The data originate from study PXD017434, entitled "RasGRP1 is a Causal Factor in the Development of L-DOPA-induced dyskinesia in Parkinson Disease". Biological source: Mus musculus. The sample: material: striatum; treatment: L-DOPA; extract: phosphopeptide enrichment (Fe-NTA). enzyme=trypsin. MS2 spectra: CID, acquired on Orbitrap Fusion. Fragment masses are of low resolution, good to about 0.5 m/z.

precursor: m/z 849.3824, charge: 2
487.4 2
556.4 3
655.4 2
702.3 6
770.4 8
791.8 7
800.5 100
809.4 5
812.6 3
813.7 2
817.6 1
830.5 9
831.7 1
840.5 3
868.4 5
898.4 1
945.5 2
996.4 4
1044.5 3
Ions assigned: 702.3 -> y_6 | 830.5 -> y_7 +Q | 945.5 -> y_8 +D | 1044.5 -> y_9 +V | 868.4 -> b_5 | 996.4 -> b_6 +Q | 812.6 -> y_7-H2O | 556.4 -> b_3-H3PO4 | 655.4 -> b_4-H3PO4 | 770.4 -> b_5-H3PO4 | 898.4 -> b_6-H3PO4 | 800.5 -> precursor-H3PO4^2 | 813.7 -> y_7-H2O isotope | 831.7 -> y_7 isotope
Best hit: (tmt)-QES(ph)VDQPEETAR, fairly confident, 90%
Chemical formula: C63[13C]4H110N18[15N]O30P; Share of listed intensity explained: 89%; Bonds covered: 4 of 11; Taxon: Mus musculus; Neutral mass: 1696.750 Da; Residues whose order the peaks leave open: Q1-S3, P7-R12